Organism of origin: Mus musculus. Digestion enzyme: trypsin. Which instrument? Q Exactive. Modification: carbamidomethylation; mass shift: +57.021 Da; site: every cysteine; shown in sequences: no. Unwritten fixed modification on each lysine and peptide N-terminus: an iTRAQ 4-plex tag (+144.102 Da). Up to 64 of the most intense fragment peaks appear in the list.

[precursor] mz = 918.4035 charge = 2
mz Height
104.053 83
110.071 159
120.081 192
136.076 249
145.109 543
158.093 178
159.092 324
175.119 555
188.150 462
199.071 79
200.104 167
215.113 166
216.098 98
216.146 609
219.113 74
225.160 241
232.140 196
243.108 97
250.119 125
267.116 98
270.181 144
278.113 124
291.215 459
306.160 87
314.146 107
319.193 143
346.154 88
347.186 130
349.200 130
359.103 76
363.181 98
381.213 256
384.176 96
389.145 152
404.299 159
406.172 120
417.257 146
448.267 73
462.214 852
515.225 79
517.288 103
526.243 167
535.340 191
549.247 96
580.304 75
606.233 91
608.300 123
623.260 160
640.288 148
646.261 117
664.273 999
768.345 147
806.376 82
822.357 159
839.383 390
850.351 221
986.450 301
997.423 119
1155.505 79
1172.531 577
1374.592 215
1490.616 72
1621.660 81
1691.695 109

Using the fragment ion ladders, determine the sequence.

Precursor m/z = 918.4035, charge = 2+, neutral mass = 1834.792 Da.

Take water plus a proton (19.018) as the start and read the y series from the C-terminus:
y1 175.119: +156.101 = R
y2 232.140: +57.021 = G
y3 363.181: +131.041 = M
y4 526.243: +163.062 = Y
y5 640.288: +114.045 = N
y6 768.345: +128.057 = Q
y7 839.383: +71.038 = A
y8 986.450: +147.067 = F
y9 1172.531: +186.081 = W
y11 1374.592: +202.061 = possibly A + M, or D + S
What is left from the last y ion to MH+: 461.21 = possibly M + W, after taking off the terminal +144.10

b series, N-terminal end first, starting from the mass of a proton (1.007):
b1 216.146: +215.139 = A with the terminal +144.10
b2 347.186: +131.040 = M
b3 462.214: +115.028 = D
b4 549.247: +87.033 = S
b5 664.273: +115.026 = D
b6 850.351: +186.078 = W
b7 997.423: +147.072 = F

The matched peptide reads AMDSDWFAQNYMGR and has a calculated mass of 1834.789 Da.

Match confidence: near certain
Peak annotations:
175.119	y1
232.140	y2
363.181	y3
526.243	y4
640.288	y5
768.345	y6
839.383	y7
986.450	y8
1172.531	y9
1374.592	y11
216.146	b1
347.186	b2
462.214	b3
549.247	b4
664.273	b5
850.351	b6
997.423	b7
158.093	y1-NH3
215.113	y2-NH3
346.154	y3-NH3
623.260	y5-NH3
822.357	y7-NH3
1155.505	y9-NH3
646.261	b5-H2O
188.150	a1
319.193	a2
200.104	int. AQ
219.113	int. FA
243.108	int. QN
250.119	int. NY-CO
278.113	int. NY
314.146	int. AQN
389.145	int. SDW
406.172	int. QNY
104.053	Imm-M
120.081	Imm-F
136.076	Imm-Y
159.092	Imm-W
145.109	tag ion